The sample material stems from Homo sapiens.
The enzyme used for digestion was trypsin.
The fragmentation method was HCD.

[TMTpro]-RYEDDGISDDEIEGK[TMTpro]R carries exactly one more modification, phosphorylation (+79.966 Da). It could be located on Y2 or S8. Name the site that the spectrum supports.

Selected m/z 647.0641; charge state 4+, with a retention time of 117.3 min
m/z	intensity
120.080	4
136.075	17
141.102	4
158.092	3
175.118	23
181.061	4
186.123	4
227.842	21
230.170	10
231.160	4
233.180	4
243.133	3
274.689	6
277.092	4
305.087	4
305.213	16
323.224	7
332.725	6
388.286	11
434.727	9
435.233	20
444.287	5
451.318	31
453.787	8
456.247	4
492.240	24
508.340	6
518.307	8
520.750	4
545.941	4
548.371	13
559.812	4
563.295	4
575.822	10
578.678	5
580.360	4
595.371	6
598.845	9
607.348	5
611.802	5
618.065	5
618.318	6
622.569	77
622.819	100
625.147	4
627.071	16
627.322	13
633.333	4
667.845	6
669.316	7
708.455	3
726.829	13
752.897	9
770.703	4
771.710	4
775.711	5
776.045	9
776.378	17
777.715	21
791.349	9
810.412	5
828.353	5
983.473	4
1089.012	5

Site = S8; peptide = [TMTpro]-RYEDDGIS[Phospho]DDEIEGK[TMTpro]R. Compatible with b4++ at 434.727, b5++ at 492.240 and b6++ at 520.750: S8. Not compatible: Y2.

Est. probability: 99%
Interpreted peaks:
136.08,imm Y
158.09,y1-NH3+
175.12,y1+
231.16,b1++
305.21,intact tag
332.73,y3++
434.73,b4++
453.79,y5++
492.24,b5++
518.31,y6++
520.75,b6++
575.82,y7++
607.35,b2-NH3+
611.80,b8-H3PO4++
622.57,prec-H3PO4++++
622.82,prec-H3PO4++++ iso1
633.33,y8++
667.85,y9-H3PO4++
669.32,b9-H3PO4++
726.83,b10-H3PO4++
752.90,y11-H3PO4++
791.35,b11-H3PO4++
810.41,y12-H3PO4++
983.47,b5+